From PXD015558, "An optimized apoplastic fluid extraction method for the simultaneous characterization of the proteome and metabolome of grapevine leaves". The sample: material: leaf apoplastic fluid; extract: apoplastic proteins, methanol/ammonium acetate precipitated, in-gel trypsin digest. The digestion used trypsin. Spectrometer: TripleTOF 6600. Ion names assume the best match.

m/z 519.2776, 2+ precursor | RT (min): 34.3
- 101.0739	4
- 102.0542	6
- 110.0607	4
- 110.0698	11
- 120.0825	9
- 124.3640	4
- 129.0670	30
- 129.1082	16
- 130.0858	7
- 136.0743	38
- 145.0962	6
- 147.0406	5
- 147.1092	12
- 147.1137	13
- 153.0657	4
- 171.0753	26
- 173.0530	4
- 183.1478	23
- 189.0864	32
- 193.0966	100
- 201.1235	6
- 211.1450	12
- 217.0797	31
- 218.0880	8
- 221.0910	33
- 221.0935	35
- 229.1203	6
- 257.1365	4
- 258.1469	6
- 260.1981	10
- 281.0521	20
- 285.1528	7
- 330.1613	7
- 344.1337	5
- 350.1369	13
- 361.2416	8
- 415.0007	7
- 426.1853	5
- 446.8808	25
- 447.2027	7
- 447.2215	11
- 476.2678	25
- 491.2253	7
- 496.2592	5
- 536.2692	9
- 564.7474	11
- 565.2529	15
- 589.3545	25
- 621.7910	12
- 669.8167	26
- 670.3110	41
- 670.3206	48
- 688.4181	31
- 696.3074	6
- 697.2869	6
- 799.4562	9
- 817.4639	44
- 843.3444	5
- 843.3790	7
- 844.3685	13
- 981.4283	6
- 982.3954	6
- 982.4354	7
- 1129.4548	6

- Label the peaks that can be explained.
  102.05  immonium E
130.09  y1-NH3
136.07  immonium Y
147.11  y1
193.10  a2
221.09  b2
260.20  y2
330.16  int IDT
350.14  b3
361.24  y3
476.27  y4
589.35  y5
688.42  y6
799.46  y7-H2O
817.46  y7

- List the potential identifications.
  GYEVIDTIK [firm]

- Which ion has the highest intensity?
  m/z 193.0966 is a2: the first 2 residues (GY), charge 1+, minus CO.

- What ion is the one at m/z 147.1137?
  What appears at m/z 147.1137 is y1, namely the last residue (K), charge 1+.

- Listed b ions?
  b2 and b3.